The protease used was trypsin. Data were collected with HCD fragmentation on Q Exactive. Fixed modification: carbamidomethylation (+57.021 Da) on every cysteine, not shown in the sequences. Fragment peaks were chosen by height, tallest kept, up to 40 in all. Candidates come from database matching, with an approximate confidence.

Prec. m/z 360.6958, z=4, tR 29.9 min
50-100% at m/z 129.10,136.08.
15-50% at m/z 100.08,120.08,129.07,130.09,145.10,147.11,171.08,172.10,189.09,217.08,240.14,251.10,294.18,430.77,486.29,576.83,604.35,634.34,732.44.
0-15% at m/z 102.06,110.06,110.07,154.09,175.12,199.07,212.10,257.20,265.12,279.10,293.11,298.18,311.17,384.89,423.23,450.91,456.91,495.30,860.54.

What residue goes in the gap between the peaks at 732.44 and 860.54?
A gap of 128.10 fits lysine (K), residue mass 128.09.

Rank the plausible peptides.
{"ATDYEKKPNVFK": 0.99}

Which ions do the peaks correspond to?
147.11	y1
294.18	y2
604.35	y5
732.44	y6
860.54	y7
430.77	y7(2+)
495.30	y8(2+)
576.83	y9(2+)
384.89	y9(3+)
634.34	y10(2+)
423.23	y10(3+)
456.91	y11(3+)
129.10	y1-H2O
130.09	y1-NH3
486.29	y8-H2O(2+)
145.10	a2
189.09	int. TD-CO
199.07	int. TD-H2O
212.10	int. PN
217.08	int. TD
251.10	int. DY-CO
257.20	int. KK
265.12	int. YE-CO
279.10	int. DY
293.11	int. YE
311.17	int. PNV
102.06	immonium E
120.08	immonium F
136.08	immonium Y

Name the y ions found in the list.
y1, y2, y5, y6, y7, y8, y9, y10 and y11.

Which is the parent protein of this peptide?
PH and SEC7 domain-containing protein 3 (PSD3, Q9NYI0, Homo sapiens), residues 856 to 867; the same sequence is also encoded elsewhere (other genes: 1).